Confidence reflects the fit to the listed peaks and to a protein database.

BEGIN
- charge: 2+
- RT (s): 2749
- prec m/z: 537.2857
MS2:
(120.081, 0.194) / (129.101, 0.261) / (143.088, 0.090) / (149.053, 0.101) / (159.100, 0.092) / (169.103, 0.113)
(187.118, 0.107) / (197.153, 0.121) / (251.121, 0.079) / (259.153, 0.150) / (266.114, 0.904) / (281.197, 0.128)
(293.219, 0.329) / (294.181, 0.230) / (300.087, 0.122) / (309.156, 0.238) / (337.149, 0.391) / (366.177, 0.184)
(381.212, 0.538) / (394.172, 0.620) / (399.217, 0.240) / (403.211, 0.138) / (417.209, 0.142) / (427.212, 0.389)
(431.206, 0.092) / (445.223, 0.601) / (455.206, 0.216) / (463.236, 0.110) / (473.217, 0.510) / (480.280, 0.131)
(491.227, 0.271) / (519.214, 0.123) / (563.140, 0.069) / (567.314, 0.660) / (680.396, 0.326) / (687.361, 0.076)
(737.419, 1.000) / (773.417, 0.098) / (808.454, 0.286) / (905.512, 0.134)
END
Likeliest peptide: (pyro)-QGPAGLSVSFK - confident, 99%
Modifications: cyclisation to pyroglutamate on the N-terminus
Explained intensity: 57%
Cleavages seen: 8 of 10
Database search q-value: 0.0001
Order taken from the database: Q1-G2, F10-K11
Fragment matches: Imm-F = 120.081; y1-H2O = 129.101; b3 = 266.114; y2 = 294.181; a4 = 309.156; b4 = 337.149; a5 = 366.177; y3 = 381.212; b5 = 394.172; y4 = 480.280; y5 = 567.314; y6 = 680.396; y7 = 737.419; y8 = 808.454; y9 = 905.512

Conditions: Enzyme: trypsin.